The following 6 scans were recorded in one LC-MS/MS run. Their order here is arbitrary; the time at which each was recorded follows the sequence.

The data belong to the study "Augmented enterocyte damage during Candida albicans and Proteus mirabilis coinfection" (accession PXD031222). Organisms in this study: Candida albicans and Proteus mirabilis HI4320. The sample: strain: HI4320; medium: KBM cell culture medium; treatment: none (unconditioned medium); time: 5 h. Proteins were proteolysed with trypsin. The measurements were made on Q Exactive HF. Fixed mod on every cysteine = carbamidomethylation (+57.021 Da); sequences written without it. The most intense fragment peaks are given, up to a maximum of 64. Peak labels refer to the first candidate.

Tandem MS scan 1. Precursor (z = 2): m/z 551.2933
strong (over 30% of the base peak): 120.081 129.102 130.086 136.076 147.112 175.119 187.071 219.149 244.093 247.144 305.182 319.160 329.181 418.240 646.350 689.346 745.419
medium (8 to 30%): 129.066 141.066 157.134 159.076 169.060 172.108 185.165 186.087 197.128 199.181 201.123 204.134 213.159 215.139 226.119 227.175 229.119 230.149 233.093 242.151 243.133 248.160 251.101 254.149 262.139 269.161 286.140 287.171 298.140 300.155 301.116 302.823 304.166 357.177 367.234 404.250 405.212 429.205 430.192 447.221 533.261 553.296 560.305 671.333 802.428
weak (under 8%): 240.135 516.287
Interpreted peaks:
m/z 129.10: y1-H2O
m/z 130.09: y1-NH3
m/z 147.11: y1
m/z 159.08: a2
m/z 169.06: b2-H2O
m/z 187.07: b2
m/z 262.14: y2
m/z 300.16: b3
m/z 301.12: int(QGD)
m/z 319.16: y3
m/z 429.21: y4-H2O
m/z 430.19: y4-NH3
m/z 447.22: y4
m/z 560.31: y5
m/z 671.33: y6-H2O
m/z 689.35: y6
m/z 802.43: y7
Proposed peptide: EGLIEIQGDK - very high
Likely co-fragmented peptide: AGDLVIDGSVR, charge 2, m/z 551.30; its peaks: b2 129.07, y1 175.12, b3 244.09, b4 357.18, y4 418.24, y6 646.35, y7 745.42
tR = 47.3 min

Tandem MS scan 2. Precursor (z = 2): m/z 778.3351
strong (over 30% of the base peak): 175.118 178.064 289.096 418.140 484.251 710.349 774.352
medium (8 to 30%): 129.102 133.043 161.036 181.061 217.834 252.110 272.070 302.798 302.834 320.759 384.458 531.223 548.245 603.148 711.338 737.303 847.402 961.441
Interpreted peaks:
m/z 133.04: a1
m/z 175.12: y1
m/z 252.11: int(NH)
m/z 272.07: b2-NH3
m/z 289.10: b2
m/z 418.14: b3
m/z 484.25: y4-CH4SO
m/z 531.22: b4
m/z 548.25: y4
m/z 710.35: y6-CH4SO
m/z 774.35: y6
m/z 847.40: y7-CH4SO
m/z 961.44: y8-CH4SO
Proposed peptide: CQEINHPEPM(+15.99)ER - very high
tR = 18.9 min

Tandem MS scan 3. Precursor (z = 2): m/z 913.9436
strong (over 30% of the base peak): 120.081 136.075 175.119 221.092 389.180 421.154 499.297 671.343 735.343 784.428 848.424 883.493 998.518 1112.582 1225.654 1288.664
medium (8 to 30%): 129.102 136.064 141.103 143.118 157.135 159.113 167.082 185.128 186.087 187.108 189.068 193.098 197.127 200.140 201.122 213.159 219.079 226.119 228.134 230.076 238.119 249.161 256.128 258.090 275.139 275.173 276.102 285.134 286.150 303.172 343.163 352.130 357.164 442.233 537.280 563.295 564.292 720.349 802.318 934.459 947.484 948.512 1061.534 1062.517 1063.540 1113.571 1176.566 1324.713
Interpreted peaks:
m/z 136.08: immonium Y
m/z 175.12: y1
m/z 193.10: a2
m/z 221.09: b2
m/z 258.09: int(GMS-H2O)
m/z 276.10: int(GMS)
m/z 286.15: y2-NH3
m/z 303.17: y2
m/z 352.13: b3
m/z 389.18: int(LM(+15.99)Q)
m/z 421.15: b4-H2O
m/z 499.30: y4-CH4SO
m/z 563.30: y4
m/z 671.34: y6-CH4SO
m/z 735.34: y6
m/z 784.43: y7-CH4SO
m/z 848.42: y7
m/z 883.49: y8-CH4SO
m/z 947.48: y8
m/z 998.52: y9-CH4SO
m/z 1062.52: y9
m/z 1176.57: y10
m/z 1225.65: y11-CH4SO
m/z 1324.71: y12-CH4SO
Proposed peptide: YGMSVLNDVLGDLM(+15.99)QR - very high
tR = 161.6 min

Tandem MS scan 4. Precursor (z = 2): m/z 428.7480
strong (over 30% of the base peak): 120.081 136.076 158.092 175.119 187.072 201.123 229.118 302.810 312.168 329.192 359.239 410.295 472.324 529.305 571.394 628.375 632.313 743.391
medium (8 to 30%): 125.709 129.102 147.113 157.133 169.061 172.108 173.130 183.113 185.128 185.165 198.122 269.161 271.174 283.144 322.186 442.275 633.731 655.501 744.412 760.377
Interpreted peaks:
m/z 158.09: y1-NH3
m/z 175.12: y1
m/z 201.12: a2
m/z 229.12: b2
m/z 312.17: y3-NH3
m/z 329.19: y3
m/z 442.28: y4
m/z 529.31: y5
m/z 628.38: y6
m/z 743.39: y7
Proposed peptide: IDVSLPGR - very high
tR = 51.2 min

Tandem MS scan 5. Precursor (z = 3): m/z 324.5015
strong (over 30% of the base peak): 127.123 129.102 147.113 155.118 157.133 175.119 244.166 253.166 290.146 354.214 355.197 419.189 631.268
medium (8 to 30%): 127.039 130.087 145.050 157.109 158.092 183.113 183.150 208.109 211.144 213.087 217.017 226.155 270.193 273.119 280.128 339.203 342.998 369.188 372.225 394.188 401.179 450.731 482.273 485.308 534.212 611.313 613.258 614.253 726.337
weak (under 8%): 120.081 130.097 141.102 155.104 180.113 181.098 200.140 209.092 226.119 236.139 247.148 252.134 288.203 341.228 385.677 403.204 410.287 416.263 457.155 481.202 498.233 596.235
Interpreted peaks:
m/z 157.11: y1-H2O
m/z 157.13: a2
m/z 158.09: y1-NH3
m/z 175.12: y1
m/z 273.12: y2-NH3
m/z 290.15: y2
m/z 341.23: b3
m/z 369.19: int(RPD)
m/z 385.68: y6-NH3 2+
m/z 394.19: y6 2+
m/z 401.18: y3-H2O
m/z 419.19: y3
m/z 450.73: y7 2+
m/z 457.16: int(PDED)
m/z 482.27: int(LRPD)
m/z 498.23: int(RPDE)
m/z 534.21: y4
m/z 613.26: y5-H2O
m/z 631.27: y5
Proposed peptide: ALRPDEDR - very high
tR = 16.6 min

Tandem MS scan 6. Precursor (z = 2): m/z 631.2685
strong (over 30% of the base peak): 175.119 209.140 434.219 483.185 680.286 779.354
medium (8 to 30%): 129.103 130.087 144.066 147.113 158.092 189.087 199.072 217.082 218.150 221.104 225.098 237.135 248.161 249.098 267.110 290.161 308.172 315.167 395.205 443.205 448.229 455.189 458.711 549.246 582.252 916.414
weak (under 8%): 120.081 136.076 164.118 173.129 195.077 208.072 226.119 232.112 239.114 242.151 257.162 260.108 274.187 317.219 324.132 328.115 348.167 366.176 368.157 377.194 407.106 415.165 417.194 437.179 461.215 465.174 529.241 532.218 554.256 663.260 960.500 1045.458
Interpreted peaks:
m/z 158.09: y1-NH3
m/z 175.12: y1
m/z 189.09: a2
m/z 199.07: b2-H2O
m/z 209.14: int(HV-CO)
m/z 217.08: b2
m/z 232.11: int(CV-CO)
m/z 237.14: int(HV)
m/z 239.11: int(EH-CO)
m/z 249.10: int(EH-H2O)
m/z 257.16: y2-NH3
m/z 260.11: int(CV)
m/z 267.11: int(EH)
m/z 274.19: y2
m/z 328.12: b3-H2O
m/z 348.17: int(EHV-H2O)
m/z 366.18: int(EHV)
m/z 368.16: int(TEH)
m/z 407.11: int(MDC)
m/z 417.19: y3-NH3
m/z 434.22: y3
m/z 455.19: a4
m/z 458.71: y7 2+
m/z 465.17: b4-H2O
m/z 483.19: b4
m/z 532.22: y4-NH3
m/z 549.25: y4
m/z 554.26: a5
m/z 582.25: b5
m/z 663.26: y5-NH3
m/z 680.29: y5
m/z 779.35: y6
m/z 916.41: y7
m/z 1045.46: y8
Proposed peptide: DTEHVMDCVR - very high
tR = 24.8 min